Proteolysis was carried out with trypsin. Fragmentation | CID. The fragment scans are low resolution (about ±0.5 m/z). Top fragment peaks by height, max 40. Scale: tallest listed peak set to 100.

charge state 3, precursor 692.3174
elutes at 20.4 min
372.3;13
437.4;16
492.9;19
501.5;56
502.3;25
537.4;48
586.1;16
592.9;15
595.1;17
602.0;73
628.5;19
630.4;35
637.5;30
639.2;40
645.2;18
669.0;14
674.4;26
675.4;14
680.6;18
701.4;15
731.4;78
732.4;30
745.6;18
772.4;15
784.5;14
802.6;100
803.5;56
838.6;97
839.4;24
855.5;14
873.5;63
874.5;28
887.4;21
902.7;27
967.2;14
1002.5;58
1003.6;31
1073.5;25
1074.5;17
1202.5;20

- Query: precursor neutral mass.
  First m/z − 1.00728, then × 3: 2073.930 Da.

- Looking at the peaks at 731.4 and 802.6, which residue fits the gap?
  A difference of 71.2 is observed; it matches alanine (A), residue mass 71.0.

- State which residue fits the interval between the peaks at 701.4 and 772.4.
  The interval measures 71.0 and matches alanine (A), residue mass 71.0.

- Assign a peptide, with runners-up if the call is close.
  AAEKADDADDAEAATEEKPK - 99%

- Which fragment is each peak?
  372.3 → y3
437.4 → y8(2+)
501.5 → b10(2+) or y4
537.4 → b11(2+) or y10(2+)
592.9 → b12-18(2+)
595.1 → y11(2+)
602.0 → b12(2+)
628.5 → b13-18(2+)
630.4 → y5
637.5 → b13(2+)
645.2 → y18(3+)
669.0 → y19(3+)
701.4 → b7
731.4 → y6
732.4 → y6 isotope
745.6 → y14(2+)
772.4 → b8
784.5 → y7-18
802.6 → y7
803.5 → y7 isotope
838.6 → y16(2+)
855.5 → y8-18
873.5 → y8
874.5 → y8 isotope
887.4 → b9
902.7 → y17(2+)
967.2 → y18(2+)
1073.5 → b11 or y10
1202.5 → b12

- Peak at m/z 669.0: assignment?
  The signal at m/z 669.0 is annotated y19(3+): the last 19 residues (AEKADDADDAEAATEEKPK), charge 3+.

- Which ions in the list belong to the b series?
  b7, b8, b9, b12 and b13.

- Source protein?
  Trigger factor (tig, A0A1M6FL79, Butyrivibrio fibrisolvens), residues 437 to 456.

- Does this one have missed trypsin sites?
  missed=1; after K4.